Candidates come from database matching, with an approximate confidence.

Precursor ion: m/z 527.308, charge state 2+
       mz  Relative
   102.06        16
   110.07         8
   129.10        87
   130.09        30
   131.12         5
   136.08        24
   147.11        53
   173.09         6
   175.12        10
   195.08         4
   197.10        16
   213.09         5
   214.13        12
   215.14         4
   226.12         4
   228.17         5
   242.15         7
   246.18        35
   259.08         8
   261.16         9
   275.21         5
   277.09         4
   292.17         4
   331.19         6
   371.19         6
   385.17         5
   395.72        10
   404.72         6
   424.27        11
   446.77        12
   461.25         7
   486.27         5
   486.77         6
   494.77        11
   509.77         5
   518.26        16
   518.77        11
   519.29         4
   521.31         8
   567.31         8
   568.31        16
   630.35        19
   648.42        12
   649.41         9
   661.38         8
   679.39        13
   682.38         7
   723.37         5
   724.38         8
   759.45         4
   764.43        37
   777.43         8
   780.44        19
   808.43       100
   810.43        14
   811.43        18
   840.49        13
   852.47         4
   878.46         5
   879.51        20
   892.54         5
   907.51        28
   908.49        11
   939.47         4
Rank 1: GRPLPGTEVK [0.99]
Calculated mass: 1052.5978 Da
Intensity explained: 59%
Cleavages seen: 6 of 9
Protein match: DUF4198 domain-containing protein (GFC01_06440, A0A6N7IRZ9)
Peak annotations: 147.11 y1 | 246.18 y2 | 630.35 y6 | 840.49 y8 | 214.13 b2 | 424.27 b4 | 521.31 b5 | 679.39 b7 | 808.43 b8 | 404.72 b8²⁺ | 907.51 b9 | 129.10 y1-H2O | 130.09 y1-NH3 | 228.17 y2-H2O | 197.10 b2-NH3 | 661.38 b7-H2O | 331.19 b7-H2O²⁺ | 395.72 b8-H2O²⁺ | 780.44 a8 | 879.51 a9 | 385.17 PGTE internal | 102.06 immonium E

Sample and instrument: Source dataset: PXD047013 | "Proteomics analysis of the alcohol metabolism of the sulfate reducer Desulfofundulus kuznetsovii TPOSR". Organism: Desulfofundulus sp. TPOSR. Recorded for this sample: strain: TPOSR (DSM 110707); genome: GCF_011393055.1; material: cells; treatment: lactate (20 mM) as electron donor; time: mid-exponential phase. The protein sample was treated with trypsin for digestion. Spectra from Orbitrap Exploris 480, fragmentation method HCD.